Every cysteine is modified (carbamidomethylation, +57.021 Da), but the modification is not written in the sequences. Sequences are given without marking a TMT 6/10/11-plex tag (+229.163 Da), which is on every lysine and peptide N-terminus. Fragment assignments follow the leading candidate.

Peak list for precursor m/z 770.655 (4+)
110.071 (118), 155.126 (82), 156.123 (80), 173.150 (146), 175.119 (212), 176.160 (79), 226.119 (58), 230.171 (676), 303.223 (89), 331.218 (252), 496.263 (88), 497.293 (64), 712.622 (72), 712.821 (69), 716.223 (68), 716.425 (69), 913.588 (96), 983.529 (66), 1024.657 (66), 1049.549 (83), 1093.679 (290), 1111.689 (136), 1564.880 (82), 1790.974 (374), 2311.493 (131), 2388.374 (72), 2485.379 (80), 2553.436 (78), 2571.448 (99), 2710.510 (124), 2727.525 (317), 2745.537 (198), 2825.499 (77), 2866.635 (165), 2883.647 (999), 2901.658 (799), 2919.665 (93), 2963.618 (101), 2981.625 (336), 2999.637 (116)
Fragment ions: [(175.119, "y1 +R"), (496.263, "y4 +PHS"), (1049.549, "y9"), (1564.880, "y12 +AKS"), (1790.974, "y14 +PE"), (331.218, "b1 +T"), (497.293, "b3-H3PO4"), (1024.657, "b6-H3PO4"), (303.223, "a1"), (110.071, "H immonium"), (230.171, "cleaved tag")]
Top hit: TPS[Phospho]VAKS[Phospho]PEAKSPLQSQPHSR
Reliability: fair
Next best: TPS[Phospho]VAKSPEAKS[Phospho]PLQSQPHSR (speculative)
Protein: Ena/VASP-like protein (EVL, Q9UI08)
Protein positions: 343-363
Protein's organism: Homo sapiens
Observed mass: 3078.591 Da

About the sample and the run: Sample species: Homo sapiens. Sample details: strain: iPSC line with NKX2-1 GFP and SFTPC tdTomato reporters; material: iPSC-derived alveolar epithelial type 2 cells; genotype: doxycycline-inducible KRAS G12D in AAVS1; extract: phosphopeptide enrichment; tmt mix: doxycycline vs vehicle. Digest: trypsin. Which instrument? Q Exactive HF-X. Processing: isotope clusters collapsed and converted to charge 1; other peaks left as measured.